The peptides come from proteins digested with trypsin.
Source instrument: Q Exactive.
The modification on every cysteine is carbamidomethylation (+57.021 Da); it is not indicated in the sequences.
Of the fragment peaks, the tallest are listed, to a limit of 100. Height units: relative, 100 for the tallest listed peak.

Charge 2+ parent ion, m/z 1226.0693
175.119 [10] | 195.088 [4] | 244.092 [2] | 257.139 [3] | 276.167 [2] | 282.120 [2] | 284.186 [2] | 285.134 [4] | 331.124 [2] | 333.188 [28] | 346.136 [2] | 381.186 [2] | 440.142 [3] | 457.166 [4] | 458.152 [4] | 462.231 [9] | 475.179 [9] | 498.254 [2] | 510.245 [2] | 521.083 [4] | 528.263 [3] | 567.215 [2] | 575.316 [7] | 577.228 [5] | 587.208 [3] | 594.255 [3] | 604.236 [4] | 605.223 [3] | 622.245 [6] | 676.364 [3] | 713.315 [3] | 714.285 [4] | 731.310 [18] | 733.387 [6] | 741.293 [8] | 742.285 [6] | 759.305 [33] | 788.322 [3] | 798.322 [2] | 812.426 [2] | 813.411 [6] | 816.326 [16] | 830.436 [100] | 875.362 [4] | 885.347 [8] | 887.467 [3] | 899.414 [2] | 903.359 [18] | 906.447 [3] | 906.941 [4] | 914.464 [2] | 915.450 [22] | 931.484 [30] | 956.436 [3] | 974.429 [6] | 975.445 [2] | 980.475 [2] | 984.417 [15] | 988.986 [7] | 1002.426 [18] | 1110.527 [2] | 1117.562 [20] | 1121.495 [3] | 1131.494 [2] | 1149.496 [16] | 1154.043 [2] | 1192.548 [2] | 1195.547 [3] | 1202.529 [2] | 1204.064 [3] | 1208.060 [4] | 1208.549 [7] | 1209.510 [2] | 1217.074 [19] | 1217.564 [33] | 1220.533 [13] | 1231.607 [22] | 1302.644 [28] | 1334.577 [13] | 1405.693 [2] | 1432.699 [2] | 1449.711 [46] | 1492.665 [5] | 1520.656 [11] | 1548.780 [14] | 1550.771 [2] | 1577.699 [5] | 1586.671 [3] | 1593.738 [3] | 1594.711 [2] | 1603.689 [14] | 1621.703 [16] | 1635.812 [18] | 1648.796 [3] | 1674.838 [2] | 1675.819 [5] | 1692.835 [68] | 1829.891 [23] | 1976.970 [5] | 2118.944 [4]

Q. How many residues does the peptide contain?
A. 23 residues long.

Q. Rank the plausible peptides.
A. SGSNEFHGSVFANWTPGTLEGTR [0.99]

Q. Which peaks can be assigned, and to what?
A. y1 175.119, internal-HG 195.088, internal-NE 244.092, internal-FH-CO 257.139, y2 276.167, internal-HGS 282.120, internal-FH 285.134, internal-SNE 331.124, y3 333.188, b4 346.136, internal-HGSV 381.186, b5-H2O 457.166, b5-NH3 458.152, y4 462.231, b5 475.179, internal-PGTLE 498.254, y5 575.316, a6 594.255, b6-H2O 604.236, b6-NH3 605.223, b6 622.245, y6 676.364, a7 731.310, y7 733.387, b7-H2O 741.293, b7-NH3 742.285, b7 759.305, b8-H2O 798.322, y8-H2O 812.426, y8-NH3 813.411, b8 816.326, y8 830.436, a9 875.362, b9-H2O 885.347, b9 903.359, y17-H2O^2 906.447, y17-NH3^2 906.941, y9-NH3 914.464, y17^2 915.450, y9 931.484, a10 974.429, y18-NH3^2 980.475, b10-H2O 984.417, y18^2 988.986, b10 1002.426, y20^2 1110.527, y10 1117.562, a11 1121.495, b11-H2O 1131.494, b11 1149.496, y21^2 1154.043, b12-H2O 1202.529, precursor-H2O^2 1217.074, precursor-NH3^2 1217.564, b12 1220.533, y11 1231.607, y12 1302.644, b13 1334.577, y13 1449.711, a14 1492.665, b14 1520.656, y14 1548.780, b15-H2O 1603.689, b15 1621.703, y15 1635.812, y16-H2O 1674.838, y16-NH3 1675.819, y16 1692.835, y17 1829.891, y18 1976.970, b20 2118.944

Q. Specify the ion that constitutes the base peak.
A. The signal at m/z 830.436 is annotated y8: the last 8 residues (PGTLEGTR), charge 1+.

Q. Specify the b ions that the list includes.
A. b4, b5, b6, b7, b8, b9, b10, b11, b12, b13, b14, b15 and b20.

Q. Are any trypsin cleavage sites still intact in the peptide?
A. No, none.

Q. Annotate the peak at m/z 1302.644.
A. m/z 1302.644: y12, the last 12 residues (ANWTPGTLEGTR), charge 1+.